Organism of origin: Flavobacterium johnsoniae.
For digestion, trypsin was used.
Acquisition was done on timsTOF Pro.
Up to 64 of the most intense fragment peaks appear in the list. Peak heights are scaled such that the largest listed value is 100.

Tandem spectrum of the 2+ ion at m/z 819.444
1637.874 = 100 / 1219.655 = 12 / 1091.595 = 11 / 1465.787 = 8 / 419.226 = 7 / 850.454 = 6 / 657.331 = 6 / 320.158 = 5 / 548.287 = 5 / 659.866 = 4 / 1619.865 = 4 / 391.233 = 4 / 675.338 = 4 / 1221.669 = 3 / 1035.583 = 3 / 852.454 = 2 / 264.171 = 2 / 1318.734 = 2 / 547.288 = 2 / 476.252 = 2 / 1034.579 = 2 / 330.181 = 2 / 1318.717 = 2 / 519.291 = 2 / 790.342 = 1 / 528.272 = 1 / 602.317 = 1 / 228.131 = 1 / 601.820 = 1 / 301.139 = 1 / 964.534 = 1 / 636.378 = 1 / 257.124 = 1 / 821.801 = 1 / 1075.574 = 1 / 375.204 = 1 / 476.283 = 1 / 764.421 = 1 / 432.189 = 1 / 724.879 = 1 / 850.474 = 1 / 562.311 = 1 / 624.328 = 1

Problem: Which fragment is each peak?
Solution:
- 257.124: internal QGA
- 320.158: b3
- 375.204: internal FVQ
- 391.233: a4
- 419.226: b4
- 519.291: a5
- 547.288: b5
- 601.820: y11-NH3(2+)
- 602.317: y11-NH3(2+) 13C
- 657.331: b7-H2O
- 659.866: y12(2+)
- 675.338: b7
- 724.879: y13-NH3(2+)
- 850.454: y7
- 1034.579: y9
- 1091.595: y10
- 1219.655: y11
- 1318.717: y12
- 1465.787: y13
- 1637.874: precursor

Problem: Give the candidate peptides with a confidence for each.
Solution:
#1 TAFVQGAISQQGFKR | 99%

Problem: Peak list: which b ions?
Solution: b3, b4, b5 and b7.

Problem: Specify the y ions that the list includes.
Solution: y7, y9, y10, y11, y12 and y13.

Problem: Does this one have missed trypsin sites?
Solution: Yes; the enzyme missed 1, after K14.

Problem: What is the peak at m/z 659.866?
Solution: You are looking at y12(2+) at m/z 659.866, which corresponds to the last 12 residues (VQGAISQQGFKR), charge 2+.